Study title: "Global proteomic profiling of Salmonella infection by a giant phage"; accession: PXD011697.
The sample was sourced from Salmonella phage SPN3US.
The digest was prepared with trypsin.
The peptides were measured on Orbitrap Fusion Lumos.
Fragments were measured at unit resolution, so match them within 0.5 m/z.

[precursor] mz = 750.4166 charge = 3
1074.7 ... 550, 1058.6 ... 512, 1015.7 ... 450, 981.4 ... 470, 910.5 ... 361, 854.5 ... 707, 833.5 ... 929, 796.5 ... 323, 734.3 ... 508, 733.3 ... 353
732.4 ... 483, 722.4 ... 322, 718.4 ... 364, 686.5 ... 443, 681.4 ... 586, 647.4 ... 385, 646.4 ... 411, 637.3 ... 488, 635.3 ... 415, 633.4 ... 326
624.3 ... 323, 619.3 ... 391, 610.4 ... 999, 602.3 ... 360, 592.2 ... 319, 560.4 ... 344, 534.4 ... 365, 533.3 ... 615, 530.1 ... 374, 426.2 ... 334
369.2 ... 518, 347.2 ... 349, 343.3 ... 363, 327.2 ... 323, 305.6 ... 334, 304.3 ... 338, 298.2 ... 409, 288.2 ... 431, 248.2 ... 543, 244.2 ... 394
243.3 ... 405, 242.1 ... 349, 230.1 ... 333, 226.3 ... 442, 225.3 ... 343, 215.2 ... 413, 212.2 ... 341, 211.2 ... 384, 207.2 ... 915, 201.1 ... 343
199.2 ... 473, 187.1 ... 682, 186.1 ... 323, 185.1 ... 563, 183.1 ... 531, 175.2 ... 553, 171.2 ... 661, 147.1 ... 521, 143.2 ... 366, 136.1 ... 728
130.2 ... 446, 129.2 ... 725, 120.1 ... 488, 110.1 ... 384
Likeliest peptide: VAVLDHVVPQPLANDAPPQLR
Match confidence: 0.99
Modified residues: none; Formula: C101H165N29O29; Monoisotopic mass: 2248.2328 Da; Error: -2.1 ppm; Share of listed intensity explained: 26%; Bonds covered: 11 of 20
Identified fragments: H immonium = 110.1; a2 = 143.2; b2 = 171.2; y1 = 175.2; a3 = 242.1; y2 = 288.2; b10++ = 530.1; y5 = 610.4; b6 = 635.3; y6 = 681.4; y7 = 796.5; b8 = 833.5; y8 = 910.5; y9 = 981.4; b10 = 1058.6